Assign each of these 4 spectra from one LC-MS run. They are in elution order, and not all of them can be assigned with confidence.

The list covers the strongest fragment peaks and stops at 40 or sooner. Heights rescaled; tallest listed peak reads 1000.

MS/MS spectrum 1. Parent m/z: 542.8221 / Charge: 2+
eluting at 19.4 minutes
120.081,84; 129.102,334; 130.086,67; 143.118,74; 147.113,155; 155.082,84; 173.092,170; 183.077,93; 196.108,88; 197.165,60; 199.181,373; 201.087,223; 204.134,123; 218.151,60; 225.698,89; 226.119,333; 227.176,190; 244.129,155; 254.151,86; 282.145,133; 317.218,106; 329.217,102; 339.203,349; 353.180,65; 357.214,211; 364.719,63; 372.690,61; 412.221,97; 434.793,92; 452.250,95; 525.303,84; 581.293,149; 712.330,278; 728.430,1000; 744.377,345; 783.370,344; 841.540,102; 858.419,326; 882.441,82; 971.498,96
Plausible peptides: {"(+27.99)-SKLPNTVLGK": "fairly high"}
Fragment matches:
| m/z | ion |
|---|---|
| 147.113 | y(1) |
| 204.134 | y(2) |
| 317.218 | y(3) |
| 728.430 | y(7) |
| 364.719 | y(7)++ |
| 244.129 | b(2) |
| 357.214 | b(3) |
| 129.102 | y(1)-H2O |
| 130.086 | y(1)-NH3 |
| 226.119 | b(2)-H2O |
| 339.203 | b(3)-H2O |
| 329.217 | a(3) |
| 412.221 | int. PNTV |
| 525.303 | int. PNTVL |

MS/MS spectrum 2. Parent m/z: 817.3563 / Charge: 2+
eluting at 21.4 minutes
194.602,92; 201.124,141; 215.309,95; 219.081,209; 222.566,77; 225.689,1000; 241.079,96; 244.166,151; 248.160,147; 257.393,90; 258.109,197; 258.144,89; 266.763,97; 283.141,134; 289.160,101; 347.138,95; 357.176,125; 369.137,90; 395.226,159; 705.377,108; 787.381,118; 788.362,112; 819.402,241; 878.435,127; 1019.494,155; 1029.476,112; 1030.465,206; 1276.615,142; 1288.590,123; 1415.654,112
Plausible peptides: {"AM(+15.99)QEQLEN(+0.98)YDFTK": "medium", "AM(+15.99)QEQ(+0.98)LENYDFTK": "very low"}
The peaks do not settle the modification site.
Fragment matches (best match):
| m/z | ion |
|---|---|
| 248.160 | y(2) |
| 395.226 | y(3) |
| 788.362 | y(6) |
| 1030.465 | y(8) |
| 1415.654 | y(11) |
| 219.081 | b(2) |
| 347.138 | b(3) |
| 283.141 | b(3)-CH4SO |

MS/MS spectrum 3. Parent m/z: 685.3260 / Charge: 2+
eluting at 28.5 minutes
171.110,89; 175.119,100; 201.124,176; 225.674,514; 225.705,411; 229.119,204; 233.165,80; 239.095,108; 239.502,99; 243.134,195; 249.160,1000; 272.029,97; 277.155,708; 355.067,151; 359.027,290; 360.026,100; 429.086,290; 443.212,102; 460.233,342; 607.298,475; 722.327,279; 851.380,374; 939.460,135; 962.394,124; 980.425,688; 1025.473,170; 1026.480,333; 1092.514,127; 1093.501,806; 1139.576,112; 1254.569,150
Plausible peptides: {"YLLEQ(+0.98)DFPGMR": "high"}
Fragment matches:
| m/z | ion |
|---|---|
| 175.119 | y(1) |
| 460.233 | y(4) |
| 607.298 | y(5) |
| 722.327 | y(6) |
| 851.380 | y(7) |
| 980.425 | y(8) |
| 1093.501 | y(9) |
| 277.155 | b(2) |
| 443.212 | y(4)-NH3 |
| 962.394 | y(8)-H2O |
| 249.160 | a(2) |
| 243.134 | int. LE |

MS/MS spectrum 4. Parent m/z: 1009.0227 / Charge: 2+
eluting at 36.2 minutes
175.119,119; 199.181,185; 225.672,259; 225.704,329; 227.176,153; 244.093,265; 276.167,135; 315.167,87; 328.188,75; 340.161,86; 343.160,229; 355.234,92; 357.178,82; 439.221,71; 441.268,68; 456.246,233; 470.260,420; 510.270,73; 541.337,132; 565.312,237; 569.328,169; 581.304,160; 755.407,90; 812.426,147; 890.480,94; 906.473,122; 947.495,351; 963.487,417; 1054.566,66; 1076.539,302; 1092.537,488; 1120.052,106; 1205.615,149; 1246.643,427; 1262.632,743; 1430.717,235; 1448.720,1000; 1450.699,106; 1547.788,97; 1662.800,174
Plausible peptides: none found

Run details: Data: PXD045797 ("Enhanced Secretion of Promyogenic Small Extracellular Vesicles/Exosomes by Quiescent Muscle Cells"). Taxon: Mus musculus. The study asks how small extracellular vesicles (exosomes) secreted by C2C12 muscle cells differ between cell states: proliferating myoblasts, quiescent (G0) myoblasts and differentiated myotubes. Exosomes were purified by ultracentrifugation and profiled by LC-MS/MS proteomics. Conditions of this sample: strain: C2C12A2 myoblast subclone; material: small extracellular vesicles (exosomes) from culture supernatant; extract: ultracentrifugation exosome pellet, SDS-PAGE in-gel trypsin digest. The peptides result from digestion with trypsin. MS instrument: Orbitrap Exploris 240 | fragmentation: HCD.